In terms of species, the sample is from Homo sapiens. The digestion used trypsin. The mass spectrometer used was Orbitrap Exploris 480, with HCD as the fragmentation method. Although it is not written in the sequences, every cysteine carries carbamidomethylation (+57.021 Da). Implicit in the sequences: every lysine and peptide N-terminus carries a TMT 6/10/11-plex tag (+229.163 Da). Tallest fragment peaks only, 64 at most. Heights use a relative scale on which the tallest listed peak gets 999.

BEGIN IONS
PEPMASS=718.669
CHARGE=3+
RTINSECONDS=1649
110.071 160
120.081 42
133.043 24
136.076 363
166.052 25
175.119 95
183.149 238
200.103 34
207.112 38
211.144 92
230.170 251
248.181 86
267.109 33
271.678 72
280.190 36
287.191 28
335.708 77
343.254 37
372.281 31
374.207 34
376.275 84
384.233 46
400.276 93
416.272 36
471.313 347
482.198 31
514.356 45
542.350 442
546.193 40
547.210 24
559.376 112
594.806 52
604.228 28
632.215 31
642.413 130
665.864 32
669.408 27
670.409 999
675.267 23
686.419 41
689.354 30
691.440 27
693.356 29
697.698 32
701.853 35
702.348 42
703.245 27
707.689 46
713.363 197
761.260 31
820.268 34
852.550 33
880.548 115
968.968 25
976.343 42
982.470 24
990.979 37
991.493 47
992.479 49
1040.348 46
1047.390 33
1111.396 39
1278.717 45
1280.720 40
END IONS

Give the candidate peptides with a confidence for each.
{"GIAAQPLYAGYCNHENM[+15.9949]": 0.99}

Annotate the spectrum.
y1: 166.052
y4: 546.193
y6: 820.268
y8: 1040.348
y9: 1111.396
b1: 287.191
b2: 400.276
b3: 471.313
b4: 542.350
b5: 670.409
b7: 880.548
y4-CH4SO: 482.198
y9-CH4SO: 1047.390
a2: 372.281
a4: 514.356
a5: 642.413
a7: 852.550
PL-CO internal: 183.149
AQ internal: 200.103
PL internal: 211.144
HE internal: 267.109
PLY internal: 374.207
H immonium: 110.071
C(cam) immonium: 133.043
Y immonium: 136.076
whole tag: 230.170

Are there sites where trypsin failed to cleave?
None present.

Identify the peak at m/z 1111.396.
m/z 1111.396 is y9: the last 9 residues (AGYCNHENM), charge 1+.

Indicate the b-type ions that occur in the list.
b1, b2, b3, b4, b5 and b7.